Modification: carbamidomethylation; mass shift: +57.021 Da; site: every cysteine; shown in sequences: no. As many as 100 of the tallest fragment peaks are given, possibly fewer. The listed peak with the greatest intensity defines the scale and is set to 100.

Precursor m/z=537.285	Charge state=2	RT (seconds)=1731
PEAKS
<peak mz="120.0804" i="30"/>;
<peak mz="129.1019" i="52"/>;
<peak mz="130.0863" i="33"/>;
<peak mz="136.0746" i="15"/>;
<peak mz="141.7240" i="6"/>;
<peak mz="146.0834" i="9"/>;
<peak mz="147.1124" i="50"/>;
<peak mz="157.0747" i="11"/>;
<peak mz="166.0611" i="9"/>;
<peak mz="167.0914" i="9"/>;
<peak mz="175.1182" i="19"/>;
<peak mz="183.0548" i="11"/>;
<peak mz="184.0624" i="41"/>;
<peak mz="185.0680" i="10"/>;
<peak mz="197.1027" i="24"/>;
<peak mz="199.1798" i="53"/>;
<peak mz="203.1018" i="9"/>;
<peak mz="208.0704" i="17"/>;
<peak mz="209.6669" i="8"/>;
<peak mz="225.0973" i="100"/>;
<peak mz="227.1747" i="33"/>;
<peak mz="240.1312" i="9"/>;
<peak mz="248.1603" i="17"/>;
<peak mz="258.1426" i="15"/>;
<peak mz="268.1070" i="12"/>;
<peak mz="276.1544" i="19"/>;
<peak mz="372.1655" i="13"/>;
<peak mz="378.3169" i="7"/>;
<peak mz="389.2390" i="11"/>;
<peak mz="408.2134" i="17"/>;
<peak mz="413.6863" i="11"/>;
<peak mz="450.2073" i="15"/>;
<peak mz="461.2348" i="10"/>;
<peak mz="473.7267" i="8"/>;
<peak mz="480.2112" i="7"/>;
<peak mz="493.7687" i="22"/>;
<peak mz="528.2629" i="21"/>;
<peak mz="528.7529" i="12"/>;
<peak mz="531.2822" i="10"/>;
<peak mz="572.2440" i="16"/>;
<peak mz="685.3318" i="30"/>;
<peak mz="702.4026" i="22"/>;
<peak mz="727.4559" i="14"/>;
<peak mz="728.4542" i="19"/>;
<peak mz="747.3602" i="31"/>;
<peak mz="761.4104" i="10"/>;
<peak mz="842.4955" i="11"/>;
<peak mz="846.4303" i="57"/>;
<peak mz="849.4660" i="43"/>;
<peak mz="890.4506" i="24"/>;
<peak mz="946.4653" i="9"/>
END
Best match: SHFEALLEK [high]
Mods: none
Chemical formula: C49H76N12O15
Monoisotopic mass: 1072.5553 Da
Intensity explained: 46%
Bonds covered: 7 of 8
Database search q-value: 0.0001
Taxon: Caenorhabditis elegans
Measured neutral mass: 1072.555 Da
Order not shown by the fragments: E4-A5
Identified fragments:
y1 147.1124
y2 276.1544
y3 389.2390
y6 702.4026
y7 849.4660
y8^2 493.7687
b2 225.0973
b3 372.1655
b5 572.2440
b6 685.3318
y1-18 129.1019
y1-17 130.0863
y2-18 258.1426
a2 197.1027
int FEAL 461.2348
imm. F 120.0804

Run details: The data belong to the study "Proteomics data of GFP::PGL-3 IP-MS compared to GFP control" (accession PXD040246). Organism: Caenorhabditis elegans. Sample details: material: embryos; treatment: heat stress (26 °C); extract: GFP-Trap immunoprecipitation. Digest: trypsin. Fragment spectra were generated by HCD and measured on Orbitrap Exploris 480.